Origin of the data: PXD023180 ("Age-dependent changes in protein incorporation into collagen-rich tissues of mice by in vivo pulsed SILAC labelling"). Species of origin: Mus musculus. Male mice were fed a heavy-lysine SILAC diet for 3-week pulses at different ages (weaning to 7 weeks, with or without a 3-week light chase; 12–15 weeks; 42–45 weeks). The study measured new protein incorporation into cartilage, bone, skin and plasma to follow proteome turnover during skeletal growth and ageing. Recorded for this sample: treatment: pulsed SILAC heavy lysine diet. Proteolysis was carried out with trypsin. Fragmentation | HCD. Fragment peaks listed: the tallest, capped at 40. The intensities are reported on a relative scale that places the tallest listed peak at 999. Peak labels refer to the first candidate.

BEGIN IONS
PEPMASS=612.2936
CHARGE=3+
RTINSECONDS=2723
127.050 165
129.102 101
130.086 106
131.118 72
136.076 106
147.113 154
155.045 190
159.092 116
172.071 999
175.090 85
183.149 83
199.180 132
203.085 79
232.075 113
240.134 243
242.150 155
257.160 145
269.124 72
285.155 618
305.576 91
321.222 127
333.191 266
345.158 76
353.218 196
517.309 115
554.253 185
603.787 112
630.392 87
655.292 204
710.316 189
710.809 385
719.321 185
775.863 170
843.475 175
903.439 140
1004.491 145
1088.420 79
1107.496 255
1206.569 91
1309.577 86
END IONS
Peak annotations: 129.102 y1-H2O, 130.086 y1-NH3, 147.113 y1, 155.045 b2-NH3, 159.092 imm(W), 172.071 b2, 175.090 CV-CO internal, 203.085 CV internal, 232.075 QC internal, 242.150 LQ internal, 257.160 a3, 285.155 b3, 333.191 y2, 345.158 LQC internal, 554.253 y10^2, 603.787 y11^2, 655.292 y12^2, 710.316 y13-H2O^2, 710.809 y13-NH3^2, 719.321 y13^2, 775.863 y14^2, 903.439 y8, 1004.491 y9, 1107.496 y10, 1206.569 y11, 1309.577 y12
Possible peptides:
1. GNLLQCVCTGNGRGEWK (99%)
Molecular formula: C76H123N25O24S2 | Calculated monoisotopic mass: 1833.8614 Da | Error: -1.3 ppm | Backbone bonds with an ion: 10 of 16 | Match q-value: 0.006 | Protein match: Fibronectin (Fn1, P11276) | Organism: Mus musculus | Stretches of unproven order: G1-N2, G10-E15